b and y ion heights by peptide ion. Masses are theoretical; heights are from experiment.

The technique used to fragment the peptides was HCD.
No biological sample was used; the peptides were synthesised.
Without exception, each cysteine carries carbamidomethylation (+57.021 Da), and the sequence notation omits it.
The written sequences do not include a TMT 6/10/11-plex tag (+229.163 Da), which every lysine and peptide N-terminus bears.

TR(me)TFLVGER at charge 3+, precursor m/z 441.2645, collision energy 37
[175.119, 1.00] [y1]
[181.095, 0.01] [y3²⁺]
[230.629, 0.03] [y4²⁺]
[251.171, 0.18] [b2²⁺]
[301.695, 0.08] [b3²⁺]
[304.162, 0.04] [y2]
[331.218, 0.11] [b1]
[361.183, 0.64] [y3]
[375.229, 0.18] [b4²⁺]
[431.771, 0.36] [b5²⁺]
[460.251, 0.99] [y4]
[481.305, 0.23] [b6²⁺]
[509.816, 0.43] [b7²⁺]
[573.336, 0.60] [y5]
[574.337, 0.50] [b8²⁺]
[720.404, 0.28] [y6]
[749.451, 0.03] [b4]
[821.452, 0.20] [y7]
[862.535, 0.10] [b5]
[1018.625, 0.03] [b7]

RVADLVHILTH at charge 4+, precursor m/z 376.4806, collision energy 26
[156.077, 0.63] [y1]
[193.639, 0.02] [b1²⁺]
[242.150, 0.04] [y4²⁺]
[257.124, 0.28] [y2]
[310.679, 0.16] [y5²⁺]
[336.206, 0.81] [b4²⁺]
[340.877, 0.23] [b7³⁺]
[370.208, 0.28] [y3]
[378.571, 0.03] [b8³⁺]
[392.748, 0.53] [b5²⁺]
[416.266, 0.02] [b9³⁺]
[442.282, 1.00] [b6²⁺]
[483.293, 0.21] [y4]
[509.788, 0.02] [y9²⁺]
[510.811, 0.67] [b7²⁺]
[567.353, 0.03] [b8²⁺]
[620.352, 0.08] [y5]
[671.404, 0.12] [b4]
[784.488, 0.21] [b5]
[883.556, 0.29] [b6]

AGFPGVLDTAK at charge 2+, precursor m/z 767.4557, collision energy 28
[301.207, 0.21] [b1]
[358.229, 0.15] [b2]
[376.276, 0.18] [y1]
[447.313, 0.09] [y2]
[505.297, 1.00] [b3]
[515.311, 0.12] [y8²⁺]
[548.361, 0.68] [y3]
[588.845, 0.02] [y9²⁺]
[602.350, 0.03] [b4]
[659.371, 0.05] [b5]
[663.387, 0.12] [y4]
[758.440, 0.46] [b6]
[776.472, 0.21] [y5]
[871.524, 0.06] [b7]
[932.561, 0.06] [y7]
[986.551, 0.33] [b8]
[1029.614, 0.67] [y8]
[1087.599, 0.03] [b9]
[1158.636, 0.05] [b10]
[1233.704, 0.06] [y10]

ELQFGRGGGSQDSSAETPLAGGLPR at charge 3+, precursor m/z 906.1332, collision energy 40
[175.119, 0.22] [y1]
[272.172, 0.37] [y2]
[359.213, 0.54] [b1]
[385.256, 0.04] [y3]
[390.740, 0.03] [y8²⁺]
[442.277, 0.07] [y4]
[472.297, 0.26] [b2]
[480.777, 0.11] [b6²⁺]
[499.299, 0.27] [y5]
[537.798, 0.02] [b8²⁺]
[566.309, 0.02] [b9²⁺]
[570.336, 0.36] [y6]
[600.355, 0.44] [b3]
[609.825, 0.05] [b10²⁺]
[673.854, 0.10] [b11²⁺]
[683.420, 0.16] [y7]
[731.368, 1.00] [b12²⁺]
[747.424, 0.20] [b4]
[774.884, 0.19] [b13²⁺]
[780.473, 0.94] [y8]
[818.400, 0.31] [b14²⁺]
[853.918, 0.27] [b15²⁺]
[881.520, 0.41] [y9]
[918.440, 0.57] [b16²⁺]
[956.977, 0.01] [y20²⁺]
[968.964, 0.26] [b17²⁺]
[985.488, 0.06] [y21²⁺]
[1010.563, 0.21] [y10]
[1017.490, 0.03] [b18²⁺]
[1059.022, 0.09] [y22²⁺]
[1074.032, 0.07] [b19²⁺]
[1081.600, 0.21] [y11]
[1109.551, 0.03] [b20²⁺]
[1123.051, 0.07] [y23²⁺]
[1131.611, 0.02] [b9]
[1138.061, 0.04] [b21²⁺]
[1166.572, 0.04] [b22²⁺]
[1168.632, 0.21] [y12]
[1179.594, 0.22] [y24²⁺]
[1218.643, 0.02] [b10]
[1255.664, 0.65] [y13]
[1271.640, 0.10] [b24²⁺]
[1370.691, 0.12] [y14]
[1461.728, 0.07] [b12]
[1498.750, 0.03] [y15]
[1585.782, 0.02] [y16]
[1699.825, 0.02] [y18]
[1756.846, 0.07] [y19]
[1835.872, 0.02] [b16]

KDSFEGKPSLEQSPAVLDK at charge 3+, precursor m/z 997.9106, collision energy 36
[351.731, 0.04] [b2²⁺]
[376.276, 1.00] [y1]
[436.276, 0.01] [y6²⁺]
[491.303, 0.21] [y2]
[533.303, 0.03] [b5²⁺]
[587.428, 0.13] [b1]
[604.387, 0.32] [y3]
[702.455, 0.44] [b2]
[703.455, 0.22] [y4]
[740.442, 0.66] [b7²⁺]
[756.927, 0.04] [y12²⁺]
[774.492, 0.06] [y5]
[788.969, 0.04] [b8²⁺]
[789.487, 0.06] [b3]
[832.485, 0.18] [b9²⁺]
[871.545, 0.62] [y6]
[889.027, 0.18] [b10²⁺]
[935.556, 0.07] [y13²⁺]
[936.555, 0.06] [b4]
[953.548, 0.40] [b11²⁺]
[958.577, 0.28] [y7]
[964.067, 0.18] [y14²⁺]
[1017.577, 0.34] [b12²⁺]
[1028.588, 0.04] [y15²⁺]
[1061.093, 0.26] [b13²⁺]
[1065.598, 0.24] [b5]
[1086.636, 0.18] [y8]
[1102.122, 0.03] [y16²⁺]
[1109.620, 0.03] [b14²⁺]
[1122.620, 0.09] [b6]
[1145.138, 0.19] [b15²⁺]
[1145.638, 0.31] [y17²⁺]
[1194.672, 0.21] [b16²⁺]
[1203.152, 0.06] [y18²⁺]
[1215.678, 0.13] [y9]
[1251.215, 0.09] [b17²⁺]
[1308.728, 0.32] [b18²⁺]
[1328.762, 0.06] [y10]
[1479.877, 0.12] [b7]
[1512.847, 0.22] [y12]

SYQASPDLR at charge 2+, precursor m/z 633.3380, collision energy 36
[175.119, 0.13] [y1]
[288.203, 1.00] [y2]
[317.202, 0.06] [b1]
[480.266, 0.06] [b2]
[500.283, 0.02] [y4]
[587.315, 0.02] [y5]
[608.324, 0.12] [b3]
[658.352, 0.03] [y6]
[679.361, 0.12] [b4]
[766.393, 0.17] [b5]
[786.410, 0.02] [y7]
[949.474, 0.04] [y8]
[978.473, 0.50] [b7]
[1091.557, 0.02] [b8]